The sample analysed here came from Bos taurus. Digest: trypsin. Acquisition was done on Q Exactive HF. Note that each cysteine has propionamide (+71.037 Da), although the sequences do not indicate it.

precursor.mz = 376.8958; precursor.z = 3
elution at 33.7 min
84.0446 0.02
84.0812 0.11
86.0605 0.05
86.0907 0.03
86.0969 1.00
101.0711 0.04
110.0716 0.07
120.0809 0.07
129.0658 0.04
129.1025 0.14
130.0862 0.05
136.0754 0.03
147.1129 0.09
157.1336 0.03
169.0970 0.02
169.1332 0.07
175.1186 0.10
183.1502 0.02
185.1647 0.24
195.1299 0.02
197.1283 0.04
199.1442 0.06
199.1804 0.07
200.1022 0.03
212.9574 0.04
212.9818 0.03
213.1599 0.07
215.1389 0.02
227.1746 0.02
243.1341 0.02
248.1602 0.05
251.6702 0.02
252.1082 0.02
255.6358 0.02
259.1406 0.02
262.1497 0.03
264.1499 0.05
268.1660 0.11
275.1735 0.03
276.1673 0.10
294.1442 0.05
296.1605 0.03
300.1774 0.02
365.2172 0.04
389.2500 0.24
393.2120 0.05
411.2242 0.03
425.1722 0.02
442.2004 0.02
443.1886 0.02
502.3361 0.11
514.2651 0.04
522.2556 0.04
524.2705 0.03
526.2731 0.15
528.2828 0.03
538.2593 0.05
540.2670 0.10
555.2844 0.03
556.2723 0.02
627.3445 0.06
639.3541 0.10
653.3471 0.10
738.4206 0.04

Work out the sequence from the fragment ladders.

Precursor neutral mass is 1127.666 Da (m/z 376.8958, charge state 3+).

With water plus a proton (19.018) as the starting point, the y ladder from the C-terminus reads:
y1 175.1186: +156.1008 = R
y2 276.1673: +101.0487 = T
y3 389.2500: +113.0827 = L/I
y4 502.3361: +113.0861 = L/I
The gap from the last y ion to the whole peptide (MH+) is 626.34, which corresponds to residues not identified by this step

b series, read from the N-terminus, beginning at a proton (1.007):
b2 227.1746: +226.1673 = possibly L/I + L/I
b 627.3445: +400.1699 = residues not identified by this step

Result: [226.1673 Da][400.1699 Da]LLTR, incomplete where a mass is shown. I and L are not distinguished.

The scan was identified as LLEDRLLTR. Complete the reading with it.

Gap 226.1673 -> LL (226.168)
Gap 400.1699 -> EDR (400.171)
Whole peptide: calculated 1127.666 Da, measured 1127.666.

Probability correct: 90%
Peak labels:
175.12 y1
276.17 y2
389.25 y3
195.13 y3++
502.34 y4
251.67 y4++
227.17 b2
627.34 b5
259.14 y2-NH3
199.18 a2
84.04 Imm-E-H2O
86.10 Imm-L/I